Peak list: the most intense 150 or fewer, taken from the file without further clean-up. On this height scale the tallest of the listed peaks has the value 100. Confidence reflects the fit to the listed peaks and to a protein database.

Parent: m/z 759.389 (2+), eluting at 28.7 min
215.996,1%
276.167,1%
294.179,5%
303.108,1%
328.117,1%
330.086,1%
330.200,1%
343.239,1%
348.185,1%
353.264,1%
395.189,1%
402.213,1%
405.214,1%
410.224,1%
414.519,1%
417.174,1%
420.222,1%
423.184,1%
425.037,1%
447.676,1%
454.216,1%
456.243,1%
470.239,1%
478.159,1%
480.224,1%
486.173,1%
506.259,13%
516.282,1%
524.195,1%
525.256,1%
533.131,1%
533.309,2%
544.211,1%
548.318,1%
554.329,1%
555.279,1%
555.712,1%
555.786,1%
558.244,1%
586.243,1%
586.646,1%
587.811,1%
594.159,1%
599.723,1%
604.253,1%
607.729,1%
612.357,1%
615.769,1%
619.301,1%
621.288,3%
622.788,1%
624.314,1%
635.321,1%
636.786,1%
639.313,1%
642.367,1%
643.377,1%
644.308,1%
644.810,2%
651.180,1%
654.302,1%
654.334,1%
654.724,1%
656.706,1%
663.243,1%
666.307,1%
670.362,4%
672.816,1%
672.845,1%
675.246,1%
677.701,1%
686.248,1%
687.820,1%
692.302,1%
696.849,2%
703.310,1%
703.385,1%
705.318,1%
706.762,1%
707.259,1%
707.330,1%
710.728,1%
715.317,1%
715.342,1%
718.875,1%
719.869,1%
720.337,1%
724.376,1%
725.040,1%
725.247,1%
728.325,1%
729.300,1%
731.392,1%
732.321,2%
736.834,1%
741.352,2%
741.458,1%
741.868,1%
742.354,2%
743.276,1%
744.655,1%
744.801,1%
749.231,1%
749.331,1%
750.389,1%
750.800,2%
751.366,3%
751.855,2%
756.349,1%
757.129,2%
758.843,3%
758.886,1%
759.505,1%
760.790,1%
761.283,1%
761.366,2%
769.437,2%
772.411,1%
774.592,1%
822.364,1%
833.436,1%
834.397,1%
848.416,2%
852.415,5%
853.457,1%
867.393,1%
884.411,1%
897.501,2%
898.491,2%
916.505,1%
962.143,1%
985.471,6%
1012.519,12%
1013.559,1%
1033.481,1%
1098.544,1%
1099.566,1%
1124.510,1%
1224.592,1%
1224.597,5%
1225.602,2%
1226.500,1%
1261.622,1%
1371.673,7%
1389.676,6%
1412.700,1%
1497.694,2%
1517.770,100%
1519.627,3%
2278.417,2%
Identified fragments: y2 at 294.179, y4 at 506.259, y5 at 621.288, y6 at 749.331, y7 at 848.416, y8 at 985.471, y9 at 1098.544, y10 at 1261.622, y11 at 1389.676, b3 at 420.222, b4 at 533.309, b5 at 670.362, b6 at 769.437, b7 at 897.501, b8 at 1012.519, b9^2+ at 555.279, b10 at 1224.597, b11 at 1371.673, y5-NH3 at 604.253, y6-NH3 at 732.321, y10-NH3^2+ at 622.788, b3-H2O at 402.213, b4-NH3 at 516.282, a5 at 642.367, precursor-H2O^2+ at 750.389, precursor at 1517.770, internal QYL at 405.214, b9^2+ isotope at 555.786, b10 isotope at 1225.602
Match: KQYLHVQDPDFK [secure]
Mods: none; Theoretical neutral mass: 1516.7674 Da; Explained intensity: 65%; Cleavages seen: 11 of 11; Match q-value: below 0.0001; Source protein: Complement C3-like (LOC115157304, A0A673WXD8); Residues: 233-244; Observed mass: 1516.763 Da

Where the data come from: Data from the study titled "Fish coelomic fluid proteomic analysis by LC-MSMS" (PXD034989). Peptides were produced with trypsin as the protease. Source instrument: timsTOF Pro.